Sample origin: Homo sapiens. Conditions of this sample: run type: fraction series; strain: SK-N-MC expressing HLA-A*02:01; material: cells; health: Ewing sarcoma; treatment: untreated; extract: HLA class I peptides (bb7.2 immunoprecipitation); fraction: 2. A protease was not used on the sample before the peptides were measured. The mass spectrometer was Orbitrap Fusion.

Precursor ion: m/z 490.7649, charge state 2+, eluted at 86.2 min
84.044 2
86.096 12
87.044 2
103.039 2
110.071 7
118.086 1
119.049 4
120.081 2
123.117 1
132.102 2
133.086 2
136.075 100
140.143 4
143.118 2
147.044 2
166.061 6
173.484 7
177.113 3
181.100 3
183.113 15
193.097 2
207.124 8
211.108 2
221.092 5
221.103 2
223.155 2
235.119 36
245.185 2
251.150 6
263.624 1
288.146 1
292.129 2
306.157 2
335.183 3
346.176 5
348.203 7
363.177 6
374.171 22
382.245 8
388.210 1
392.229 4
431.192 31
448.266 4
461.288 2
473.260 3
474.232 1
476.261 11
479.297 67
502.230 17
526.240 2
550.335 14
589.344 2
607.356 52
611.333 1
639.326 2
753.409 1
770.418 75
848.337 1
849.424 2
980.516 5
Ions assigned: 132.10 is y1 +L; 245.19 is y2 +L; 382.25 is y3 +H; 479.30 is y4 +P; 550.34 is y5 +A; 607.36 is y6 +G; 770.42 is y7 +Y; 211.11 is b2 +[Gln->pyro-Glu]-QV; 374.17 is b3 +Y; 431.19 is b4 +G; 502.23 is b5 +A; 849.42 is b8 +PHL; 461.29 is y4-H2O; 193.10 is b2-H2O; 84.04 is a1; 183.11 is a2; 346.18 is a3; 474.23 is a5; 980.52 is precursor; 207.12 is int. PH-CO; 221.09 is int. YG; 223.16 is int. HL-CO; 235.12 is int. PH; 251.15 is int. HL; 292.13 is int. YGA; 306.16 is int. APH; 348.20 is int. PHL; 363.18 is int. GAPH; 86.10 is imm(L/I); 110.07 is imm(H); 136.08 is imm(Y)
First choice: [Gln->pyro-Glu]-QVYGAPHLL
Match probability: 0.99
Molecular formula: C47H69N11O12; Calculated mass: 979.5127 Da; Precursor error: +2.6 ppm; Bond coverage: 7 of 8